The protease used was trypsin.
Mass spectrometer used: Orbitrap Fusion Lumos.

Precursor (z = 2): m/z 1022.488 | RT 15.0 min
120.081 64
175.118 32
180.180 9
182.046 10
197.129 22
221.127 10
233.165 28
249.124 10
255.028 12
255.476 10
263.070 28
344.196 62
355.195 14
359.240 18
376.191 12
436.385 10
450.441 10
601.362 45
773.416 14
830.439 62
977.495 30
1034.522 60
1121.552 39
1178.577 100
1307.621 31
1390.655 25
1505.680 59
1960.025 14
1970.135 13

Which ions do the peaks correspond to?
ion	m/z
imm F	120.081
y(1)+	175.118
b(2)-H2O+	197.129
TF-CO internal	221.127
TF internal	249.124
DM(+15.99) internal	263.070
b(3)-H2O+	344.196
y(3)+	359.240
y(5)+	601.362
y(7)+	773.416
y(8)+	830.439
y(9)+	977.495
y(10)+	1034.522
y(11)+	1121.552
y(12)+	1178.577
y(13)+	1307.621
y(14)-CH4SO+	1390.655
y(15)-CH4SO+	1505.680

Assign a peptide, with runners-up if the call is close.
LTFIDM(+15.99)EGSGFGGDLEALR
Chance of being right: 0.99

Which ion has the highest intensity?
The ion y(12)+ gives the peak at m/z 1178.577; it corresponds to the last 12 residues (GSGFGGDLEALR), charge 1+.

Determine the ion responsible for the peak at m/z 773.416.
m/z 773.416 corresponds to y(7)+, i.e. the last 7 residues (GDLEALR), charge 1+.

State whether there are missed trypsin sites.
Zero missed sites.